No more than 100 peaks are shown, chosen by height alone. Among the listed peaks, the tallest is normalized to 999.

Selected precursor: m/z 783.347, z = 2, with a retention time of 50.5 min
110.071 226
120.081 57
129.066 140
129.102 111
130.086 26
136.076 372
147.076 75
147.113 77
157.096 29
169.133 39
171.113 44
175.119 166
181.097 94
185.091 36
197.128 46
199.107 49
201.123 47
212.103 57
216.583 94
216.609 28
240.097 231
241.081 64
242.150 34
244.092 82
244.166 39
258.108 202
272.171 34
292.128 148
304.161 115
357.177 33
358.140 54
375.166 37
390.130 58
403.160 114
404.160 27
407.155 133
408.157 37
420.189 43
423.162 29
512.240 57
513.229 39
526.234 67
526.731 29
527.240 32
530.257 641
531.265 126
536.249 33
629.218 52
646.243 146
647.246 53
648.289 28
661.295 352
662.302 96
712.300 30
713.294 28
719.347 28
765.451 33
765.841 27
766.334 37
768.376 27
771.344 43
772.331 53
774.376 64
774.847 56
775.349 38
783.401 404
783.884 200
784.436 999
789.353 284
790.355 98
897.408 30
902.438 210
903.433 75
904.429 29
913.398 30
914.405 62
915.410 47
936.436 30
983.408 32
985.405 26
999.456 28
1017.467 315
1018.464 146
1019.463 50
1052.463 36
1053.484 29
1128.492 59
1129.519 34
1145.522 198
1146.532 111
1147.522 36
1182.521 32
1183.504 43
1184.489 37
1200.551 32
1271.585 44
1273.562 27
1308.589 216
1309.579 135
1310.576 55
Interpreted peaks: y1 at 175.119; y2 at 304.161; y4 at 530.257; y5 at 661.295; y6 at 789.353; y7 at 902.438; y8 at 1017.467; y9 at 1145.522; y10 at 1308.589; b2 at 258.108; y4-H2O at 512.240; y4-NH3 at 513.229; y6-H2O at 771.344; y6-NH3 at 772.331; y8-H2O at 999.456; y9-NH3 at 1128.492; b2-H2O at 240.097; b2-NH3 at 241.081; b3-H2O at 403.160; b5-H2O at 646.243; int. LQ at 242.150; int. QD at 244.092; int. QY at 292.128; int. QDL at 357.177; int. MPE at 358.140; int. YQD at 407.155; int. QYQ at 420.189; imm. Y at 136.076; b3-H2O isotope at 404.160; int. YQD isotope at 408.157; y4 isotope at 531.265; b5-H2O isotope at 647.246; y5 isotope at 662.302; y6 isotope at 790.355; y8 isotope at 1018.464; y8 2nd isotope at 1019.463; y9 isotope at 1146.532
Top candidate: EQYQDLQMPEER (secure)
Mods: none
Elemental formula: C65H100N18O25S
Theoretical neutral mass: 1564.6828 Da
Backbone bonds with an ion: 9 of 11
Residues whose order the peaks leave open: E1-Q2, P9-E10

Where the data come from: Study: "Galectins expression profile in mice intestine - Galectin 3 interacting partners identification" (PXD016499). Derived from Mus musculus. Conditions of this sample: strain: C57BL/6; material: jejunum enterocytes. Digestion protease: trypsin. Method used for fragmentation: HCD.